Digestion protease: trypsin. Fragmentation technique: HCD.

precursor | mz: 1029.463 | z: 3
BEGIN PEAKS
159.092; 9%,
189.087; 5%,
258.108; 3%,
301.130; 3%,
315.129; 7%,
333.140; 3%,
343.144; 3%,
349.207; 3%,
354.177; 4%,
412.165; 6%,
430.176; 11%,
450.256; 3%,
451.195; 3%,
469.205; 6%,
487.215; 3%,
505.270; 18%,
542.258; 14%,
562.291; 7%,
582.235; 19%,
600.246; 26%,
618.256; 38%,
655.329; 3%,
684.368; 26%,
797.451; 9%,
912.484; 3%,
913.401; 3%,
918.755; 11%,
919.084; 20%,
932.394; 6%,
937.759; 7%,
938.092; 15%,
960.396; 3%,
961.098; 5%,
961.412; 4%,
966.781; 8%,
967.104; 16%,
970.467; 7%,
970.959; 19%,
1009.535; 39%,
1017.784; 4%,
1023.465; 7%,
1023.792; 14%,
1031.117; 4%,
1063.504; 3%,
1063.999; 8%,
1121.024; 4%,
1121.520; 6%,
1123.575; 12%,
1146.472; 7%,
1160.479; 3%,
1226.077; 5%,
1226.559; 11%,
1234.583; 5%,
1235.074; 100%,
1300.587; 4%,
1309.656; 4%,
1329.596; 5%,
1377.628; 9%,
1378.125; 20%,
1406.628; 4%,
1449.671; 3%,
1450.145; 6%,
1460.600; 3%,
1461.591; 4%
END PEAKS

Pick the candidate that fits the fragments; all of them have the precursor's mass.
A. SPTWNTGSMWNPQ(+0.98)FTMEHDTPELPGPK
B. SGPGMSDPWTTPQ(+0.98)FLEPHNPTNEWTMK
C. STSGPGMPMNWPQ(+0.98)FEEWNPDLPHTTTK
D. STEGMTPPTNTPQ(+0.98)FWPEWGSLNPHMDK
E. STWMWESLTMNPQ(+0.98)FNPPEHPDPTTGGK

C
Totals of matched b and y ions: 0 for A, 1 for B, 23 for C, 2 for D and 2 for E.

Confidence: 98%
Assigned peaks:
349.207: y3 +TTK
450.256: y4 +T
684.368: y6 +PH
797.451: y7 +L
912.484: y8 +D
1009.535: y9 +P
505.270: y9++
1123.575: y10 +N
562.291: y10++
1309.656: y11 +W
655.329: y11++
970.959: y16++
1063.999: y17++ +W
1121.024: y18++ +N
1235.074: y20++ +PM
1300.587: y21++ +M
1377.628: y23++ +PG
937.759: y24+++ +G
189.087: b2 +ST
333.140: b4 +SG
487.215: b6 +PG
618.256: b7 +M
960.396: b10 +PMN
1146.472: b11 +W
1226.559: y20-NH3++
258.108: b3-H2O
315.129: b4-H2O
469.205: b6-H2O
600.246: b7-H2O
932.394: a10
1023.465: p-H2O+++
1023.792: p-NH3+++
301.130: int NW
343.144: int PMN
412.165: int EWN-H2O
430.176: int EWN
159.092: Imm-W
938.092: y24+++ isotope
1121.520: y18++ isotope
1378.125: y23++ isotope